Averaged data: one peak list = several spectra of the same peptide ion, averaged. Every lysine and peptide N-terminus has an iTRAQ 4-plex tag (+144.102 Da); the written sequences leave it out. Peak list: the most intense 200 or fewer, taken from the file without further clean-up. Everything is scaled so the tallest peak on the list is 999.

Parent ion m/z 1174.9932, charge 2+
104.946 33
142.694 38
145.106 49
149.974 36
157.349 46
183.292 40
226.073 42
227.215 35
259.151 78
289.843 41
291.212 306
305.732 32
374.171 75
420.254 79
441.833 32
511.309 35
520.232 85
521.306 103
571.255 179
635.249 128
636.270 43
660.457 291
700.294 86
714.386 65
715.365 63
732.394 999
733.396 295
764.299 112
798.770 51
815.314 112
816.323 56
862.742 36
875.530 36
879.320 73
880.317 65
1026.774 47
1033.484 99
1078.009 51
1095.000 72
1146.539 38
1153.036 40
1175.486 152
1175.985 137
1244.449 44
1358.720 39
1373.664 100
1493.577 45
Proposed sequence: NM(+15.99)NDENGS(+79.97)TIEGDPNTEK
Match confidence: 0.70
Also possible: NM(+15.99)NDENGST(+79.97)IEGDPNTEK, 0.30
The site of the modification is ambiguous.
Annotation (top candidate): 732.394 is y5 | 291.212 is y1 | 733.396 is y5 M+1 | 571.255 is b4-CH4SO | 635.249 is b4 | 764.299 is b5 | 521.306 is y3 | 1373.664 is y12-H3PO4 | 1033.484 is y8 | 700.294 is b5-CH4SO | 520.232 is b3 | 420.254 is y2 | 259.151 is b1 | 714.386 is y5-H2O | 715.365 is y5-NH3 | 145.106 is tag ion | 1146.539 is y9

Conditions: Taxonomy: Plasmodium falciparum. Fragmentation type: HCD.